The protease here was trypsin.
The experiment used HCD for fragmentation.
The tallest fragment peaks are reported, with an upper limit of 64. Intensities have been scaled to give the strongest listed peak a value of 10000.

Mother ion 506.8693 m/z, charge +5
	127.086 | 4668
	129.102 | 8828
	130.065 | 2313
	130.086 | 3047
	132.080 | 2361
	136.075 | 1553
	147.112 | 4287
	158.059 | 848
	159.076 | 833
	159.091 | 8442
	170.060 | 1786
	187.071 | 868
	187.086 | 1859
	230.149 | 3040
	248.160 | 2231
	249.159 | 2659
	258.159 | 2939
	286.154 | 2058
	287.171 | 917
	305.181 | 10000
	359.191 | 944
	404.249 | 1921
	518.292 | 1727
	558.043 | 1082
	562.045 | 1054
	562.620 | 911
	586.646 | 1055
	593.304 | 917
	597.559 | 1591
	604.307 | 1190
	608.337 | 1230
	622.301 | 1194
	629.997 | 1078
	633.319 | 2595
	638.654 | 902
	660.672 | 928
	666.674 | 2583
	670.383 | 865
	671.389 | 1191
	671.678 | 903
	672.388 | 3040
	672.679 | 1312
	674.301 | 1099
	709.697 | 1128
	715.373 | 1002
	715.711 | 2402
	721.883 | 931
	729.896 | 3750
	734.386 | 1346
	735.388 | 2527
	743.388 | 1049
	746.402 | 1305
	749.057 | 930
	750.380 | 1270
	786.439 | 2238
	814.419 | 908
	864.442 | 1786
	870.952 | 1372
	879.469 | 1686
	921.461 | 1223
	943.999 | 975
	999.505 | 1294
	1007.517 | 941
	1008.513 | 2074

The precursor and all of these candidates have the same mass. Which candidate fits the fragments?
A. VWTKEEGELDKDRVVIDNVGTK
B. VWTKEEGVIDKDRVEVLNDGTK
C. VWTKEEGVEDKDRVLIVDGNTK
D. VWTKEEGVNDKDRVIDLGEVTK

It's A: VWTKEEGELDKDRVVIDNVGTK.

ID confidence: 0.99
Fragment matches: 129.102 is y1-H2O+, 130.086 is y1-NH3+, 147.112 is y1+, 159.076 is int(GT), 159.091 is Imm-W, 187.071 is int(EG), 230.149 is y2-H2O+, 248.160 is y2+, 258.159 is a2+, 286.154 is b2+, 287.171 is y3-H2O+, 305.181 is y3+, 359.191 is int(TKE), 404.249 is y4+, 518.292 is y5+, 562.620 is b14+++, 586.646 is y16+++, 608.337 is y11++, 633.319 is y6+, 671.678 is b17+++, 672.388 is y12++, 672.679 is y18+++, 709.697 is b18+++, 715.373 is y19+++, 715.711 is y19+++ isotope, 729.896 is y13++, 746.402 is y7+, 749.057 is y20+++, 786.439 is y14++, 870.952 is y16-NH3++, 879.469 is y16++, 943.999 is y17++, 999.505 is y18-H2O++, 1008.513 is y18++